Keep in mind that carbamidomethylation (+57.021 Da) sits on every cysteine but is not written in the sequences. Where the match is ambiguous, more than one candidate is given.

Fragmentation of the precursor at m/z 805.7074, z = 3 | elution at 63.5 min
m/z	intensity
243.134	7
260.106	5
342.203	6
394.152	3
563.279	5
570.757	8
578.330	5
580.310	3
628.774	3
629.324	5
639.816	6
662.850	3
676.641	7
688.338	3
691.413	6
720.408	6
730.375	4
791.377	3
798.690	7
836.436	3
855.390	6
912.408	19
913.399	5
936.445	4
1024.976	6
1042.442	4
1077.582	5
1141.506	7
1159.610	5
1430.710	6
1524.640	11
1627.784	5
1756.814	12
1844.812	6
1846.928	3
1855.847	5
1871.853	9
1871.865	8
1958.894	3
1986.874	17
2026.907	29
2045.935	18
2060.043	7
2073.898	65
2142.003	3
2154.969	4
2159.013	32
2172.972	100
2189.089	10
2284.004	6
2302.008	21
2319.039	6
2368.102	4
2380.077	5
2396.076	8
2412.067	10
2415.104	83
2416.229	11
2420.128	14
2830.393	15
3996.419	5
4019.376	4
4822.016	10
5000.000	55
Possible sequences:
#1 IEVSDDEDDTHPNIDTPSLFR, 90%
Calculated mass: 2414.0874 Da
Bonds covered: 9 of 20
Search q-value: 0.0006
Residues the ladder does not order: D8-H11, P12-D15, T16-R21
What each peak is:
b2+: 243.134
b3+: 342.203
y10++: 580.310
y6+: 720.408
y10+: 1159.610
y14+: 1627.784
y15+: 1756.814
y16+: 1871.853
y17+: 1986.874
y18+: 2073.898
y19-H2O+: 2154.969
y19+: 2172.972
y20-H2O+: 2284.004
y20+: 2302.008
precursor+: 2415.104

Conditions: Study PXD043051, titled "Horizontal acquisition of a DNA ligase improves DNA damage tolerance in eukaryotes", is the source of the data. Species: Adineta vaga. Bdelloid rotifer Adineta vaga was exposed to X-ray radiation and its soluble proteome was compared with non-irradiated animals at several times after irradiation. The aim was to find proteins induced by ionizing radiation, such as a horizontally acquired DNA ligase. Sample details: material: whole animal soluble protein extract. Peptides were produced with trypsin as the protease. The spectra were recorded on timsTOF Pro.